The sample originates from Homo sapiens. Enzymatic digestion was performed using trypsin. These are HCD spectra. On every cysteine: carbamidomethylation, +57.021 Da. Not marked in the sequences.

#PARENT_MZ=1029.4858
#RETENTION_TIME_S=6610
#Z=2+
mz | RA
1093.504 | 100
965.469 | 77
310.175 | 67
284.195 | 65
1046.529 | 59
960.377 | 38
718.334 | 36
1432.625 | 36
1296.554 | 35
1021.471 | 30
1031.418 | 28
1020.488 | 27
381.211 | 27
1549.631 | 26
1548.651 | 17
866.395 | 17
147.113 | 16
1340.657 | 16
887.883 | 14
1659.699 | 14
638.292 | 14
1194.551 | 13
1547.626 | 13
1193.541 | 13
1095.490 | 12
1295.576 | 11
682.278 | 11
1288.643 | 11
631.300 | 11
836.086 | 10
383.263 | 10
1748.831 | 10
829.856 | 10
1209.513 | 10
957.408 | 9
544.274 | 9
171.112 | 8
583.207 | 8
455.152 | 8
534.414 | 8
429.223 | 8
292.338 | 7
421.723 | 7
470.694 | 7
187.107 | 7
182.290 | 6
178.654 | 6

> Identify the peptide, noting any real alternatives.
{"GLIVQDHSDPMFSSYAYK": 0.99}

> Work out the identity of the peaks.
m/z 147.11: y1
m/z 310.18: y2
m/z 381.21: y3
m/z 544.27: y4
m/z 631.30: y5
m/z 718.33: y6
m/z 1093.50: y9
m/z 1295.58: y11
m/z 1432.63: y12
m/z 1547.63: y13
m/z 887.88: y15++
m/z 171.11: b2
m/z 284.20: b3
m/z 383.26: b4
m/z 965.47: b9
m/z 1193.54: b11
m/z 829.86: y14-NH3++
m/z 866.40: b16-NH3++
m/z 1020.49: precursor-H2O++
m/z 455.15: int(DHSD)
m/z 1194.55: b11 M+1